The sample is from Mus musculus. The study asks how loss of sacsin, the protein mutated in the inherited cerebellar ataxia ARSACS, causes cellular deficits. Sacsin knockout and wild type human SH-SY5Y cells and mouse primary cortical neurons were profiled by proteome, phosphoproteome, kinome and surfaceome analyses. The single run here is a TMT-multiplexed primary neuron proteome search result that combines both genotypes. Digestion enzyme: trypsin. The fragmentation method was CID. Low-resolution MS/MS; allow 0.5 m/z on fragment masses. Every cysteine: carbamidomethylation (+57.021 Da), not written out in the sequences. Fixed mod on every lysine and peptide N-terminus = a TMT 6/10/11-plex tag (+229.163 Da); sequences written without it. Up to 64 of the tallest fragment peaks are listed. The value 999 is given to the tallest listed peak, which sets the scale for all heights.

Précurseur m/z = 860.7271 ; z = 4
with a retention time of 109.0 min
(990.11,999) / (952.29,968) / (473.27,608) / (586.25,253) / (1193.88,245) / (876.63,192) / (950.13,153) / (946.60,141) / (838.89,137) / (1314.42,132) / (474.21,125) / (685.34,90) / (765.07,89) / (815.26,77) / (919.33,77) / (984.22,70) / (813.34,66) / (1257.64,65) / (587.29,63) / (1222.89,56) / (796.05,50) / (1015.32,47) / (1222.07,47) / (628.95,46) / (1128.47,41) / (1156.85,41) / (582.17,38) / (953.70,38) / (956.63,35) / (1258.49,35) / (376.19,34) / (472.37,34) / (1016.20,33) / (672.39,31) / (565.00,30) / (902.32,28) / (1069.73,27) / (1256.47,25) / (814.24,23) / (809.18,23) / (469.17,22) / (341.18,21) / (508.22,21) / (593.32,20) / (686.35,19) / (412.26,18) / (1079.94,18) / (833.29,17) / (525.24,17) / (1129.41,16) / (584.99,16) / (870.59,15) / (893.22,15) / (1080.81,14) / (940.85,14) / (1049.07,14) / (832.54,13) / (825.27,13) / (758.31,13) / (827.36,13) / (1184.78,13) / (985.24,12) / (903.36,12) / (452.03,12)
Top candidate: NEGVSSVLLGASNAEQLMENIGAIQVLPK
P(correct): 0.90
Modifications: only the fixed ones
Molecular formula: C144[13C]8H257N37[15N]2O48S
Theoretical neutral mass: 3438.8798 Da
Precursor error: -0.1 ppm
Backbone bonds with an ion: 13 of 28
Source protein: Voltage-gated potassium channel subunit beta-2 (Kcnab2, P62482)
Organism: Mus musculus
Order not shown by the fragments: N1-V7, G10-A11, S12-A14, E15-L17, M18-I21
Peaks accounted for:
376.19,y1 +K
473.27,y2 +P
586.25,y3 +L
685.34,y4 +V
813.34,y5 +Q
956.63,y15^2
902.32,b7
1128.47,b9 +LL
1256.47,b11 +GA
765.07,b14^2 +SNA
950.13,b17^2 +EQL
1193.88,b21^2
1222.07,b22^2 +G
1257.64,b23^2 +A
1314.42,b24^2 +I
474.21,y2 13C
587.29,y3 13C
686.35,y4 13C
814.24,y5 13C
903.36,b7 13C
1129.41,b9 13C